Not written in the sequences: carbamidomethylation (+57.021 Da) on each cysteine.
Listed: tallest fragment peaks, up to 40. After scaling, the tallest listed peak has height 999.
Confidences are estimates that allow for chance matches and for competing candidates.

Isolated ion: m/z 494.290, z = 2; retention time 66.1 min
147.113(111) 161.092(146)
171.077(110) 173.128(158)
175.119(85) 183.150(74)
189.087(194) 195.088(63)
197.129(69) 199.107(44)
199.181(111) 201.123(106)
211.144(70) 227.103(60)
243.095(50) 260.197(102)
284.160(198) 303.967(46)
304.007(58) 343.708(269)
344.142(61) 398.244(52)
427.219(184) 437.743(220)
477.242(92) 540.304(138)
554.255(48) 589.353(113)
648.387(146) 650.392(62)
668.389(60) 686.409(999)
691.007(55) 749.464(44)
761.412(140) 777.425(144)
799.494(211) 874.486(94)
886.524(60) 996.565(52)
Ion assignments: 147.11 [y1], 260.20 [y2], 589.35 [y5], 686.41 [y6], 343.71 [y6++], 799.49 [y7], 886.52 [y8], 189.09 [b2], 171.08 [b2-H2O], 284.16 [b3-H2O], 161.09 [a2], 173.13 [int SL-CO], 183.15 [int LP-CO], 201.12 [int SL], 211.14 [int LP], 427.22 [int PSLE], 540.30 [int PSLEL]
Peptide: TSLPSLELK
Estimated confidence: 99%
Runners-up: -
Calculated monoisotopic mass: 986.5648 Da | Bonds covered: 6 of 8 | Organism: Bos taurus | Measured neutral mass: 986.565 Da | Residues whose order the peaks leave open: S5-E7

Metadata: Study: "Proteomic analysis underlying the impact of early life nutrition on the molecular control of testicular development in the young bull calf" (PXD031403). The material is from Bos taurus. Proteolysis was carried out with trypsin. Instrument: Q Exactive; fragmentation: HCD.